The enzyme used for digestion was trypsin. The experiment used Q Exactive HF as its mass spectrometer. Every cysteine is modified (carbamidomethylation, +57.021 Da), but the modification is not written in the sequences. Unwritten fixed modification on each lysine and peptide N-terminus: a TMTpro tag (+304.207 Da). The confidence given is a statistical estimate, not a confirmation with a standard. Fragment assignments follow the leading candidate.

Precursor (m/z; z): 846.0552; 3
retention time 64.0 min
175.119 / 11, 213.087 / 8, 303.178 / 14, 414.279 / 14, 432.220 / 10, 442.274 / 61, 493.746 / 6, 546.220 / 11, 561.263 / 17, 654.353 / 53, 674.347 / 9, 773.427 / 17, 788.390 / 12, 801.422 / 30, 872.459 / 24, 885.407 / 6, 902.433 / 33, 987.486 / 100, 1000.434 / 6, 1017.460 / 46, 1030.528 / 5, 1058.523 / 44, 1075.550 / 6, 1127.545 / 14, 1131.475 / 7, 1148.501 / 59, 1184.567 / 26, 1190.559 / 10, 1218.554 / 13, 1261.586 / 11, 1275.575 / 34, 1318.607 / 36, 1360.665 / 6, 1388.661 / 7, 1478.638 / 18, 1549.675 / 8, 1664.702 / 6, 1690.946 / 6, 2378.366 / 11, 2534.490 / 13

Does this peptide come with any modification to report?
Yes - deamidation on N12.

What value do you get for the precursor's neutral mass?
The value is 2535.144 Da, the product of (m/z − 1.00728) and 3.

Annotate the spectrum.
ion	m/z
b6	987.486
b1	442.274
y9	1148.501
b3	654.353
y8	1017.460
b7	1058.523
y11	1318.607
b9	1275.575
y7	902.433
b4	801.422
b5	872.459
y12	1478.638
a4	773.427
y4	561.263
y2	303.178
a1	414.279
b8	1218.554
y6	788.390
y10	1261.586
y1	175.119
internal-PDFAD	546.220
a8	1190.559
y3	432.220
y5	674.347
internal-PD	213.087
y13	1549.675
b10	1388.661
y9-NH3	1131.475
y8-NH3	1000.434
a10	1360.665
y7-NH3	885.407
y14	1664.702
a7	1030.528

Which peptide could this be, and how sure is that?
#1 HPDFADACGLMN[Deamidated]NNIEEQR (secure, 98%)

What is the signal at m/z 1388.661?
The peak at m/z 1388.661 belongs to b10, i.e. the first 10 residues (HPDFADACGL), charge 1+.

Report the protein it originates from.
Dynamin-1-like protein (Dnm1l, O35303), residues 511 to 529.

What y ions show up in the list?
y1, y2, y3, y4, y5, y6, y7, y8, y9, y10, y11, y12, y13 and y14.